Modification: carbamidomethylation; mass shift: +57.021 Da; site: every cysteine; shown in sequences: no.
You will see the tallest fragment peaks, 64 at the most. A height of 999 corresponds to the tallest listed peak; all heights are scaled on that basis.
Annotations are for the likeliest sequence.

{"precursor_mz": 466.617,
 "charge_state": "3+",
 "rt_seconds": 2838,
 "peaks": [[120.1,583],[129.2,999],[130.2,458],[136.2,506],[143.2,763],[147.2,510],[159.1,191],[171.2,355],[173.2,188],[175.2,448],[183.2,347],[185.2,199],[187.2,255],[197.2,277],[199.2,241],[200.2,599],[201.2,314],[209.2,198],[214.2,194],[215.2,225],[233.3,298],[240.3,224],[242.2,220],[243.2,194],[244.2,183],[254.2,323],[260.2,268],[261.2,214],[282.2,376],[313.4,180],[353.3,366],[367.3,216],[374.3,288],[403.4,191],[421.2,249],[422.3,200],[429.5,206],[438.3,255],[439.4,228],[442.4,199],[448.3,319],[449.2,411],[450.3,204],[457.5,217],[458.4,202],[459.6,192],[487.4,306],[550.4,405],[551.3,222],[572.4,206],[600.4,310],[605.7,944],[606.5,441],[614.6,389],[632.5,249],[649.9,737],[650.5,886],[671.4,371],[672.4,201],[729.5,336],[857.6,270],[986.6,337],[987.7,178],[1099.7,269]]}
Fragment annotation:
147.2,y1 +K
260.2,y2 +L
374.3,y3 +N
487.4,y4 +L
600.4,y5 +L
729.5,y6 +E
857.6,y7 +K
429.5,y7++
986.6,y8 +E
1099.7,y9 +L
550.4,y9++
614.6,y10++ +Q
649.9,y11++ +A
171.2,b2 +VA
129.2,y1-H2O
242.2,y2-H2O
143.2,a2
987.7,y8 M+1
Sequences that fit: {"VAQLEKELLNLK": "99%"}
Formula: C63H112N16O19
Calculated mass: 1396.8290 Da
Share of listed intensity explained: 33%
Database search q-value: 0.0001
Protein: Uncharacterized protein (A0A913WWE5)
Organism: Exaiptasia diaphana

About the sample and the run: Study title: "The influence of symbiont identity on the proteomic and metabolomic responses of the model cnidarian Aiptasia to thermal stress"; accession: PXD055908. Organism of origin: Exaiptasia diaphana. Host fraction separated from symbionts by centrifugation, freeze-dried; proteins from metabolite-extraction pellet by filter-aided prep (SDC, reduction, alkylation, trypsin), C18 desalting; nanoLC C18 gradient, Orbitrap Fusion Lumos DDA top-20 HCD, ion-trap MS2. Conditions of this sample: material: host tissue fraction (symbionts removed). Digestion was done with trypsin. Measured on Orbitrap Fusion Lumos (HCD). Expect fragment mass errors of up to 0.5 m/z.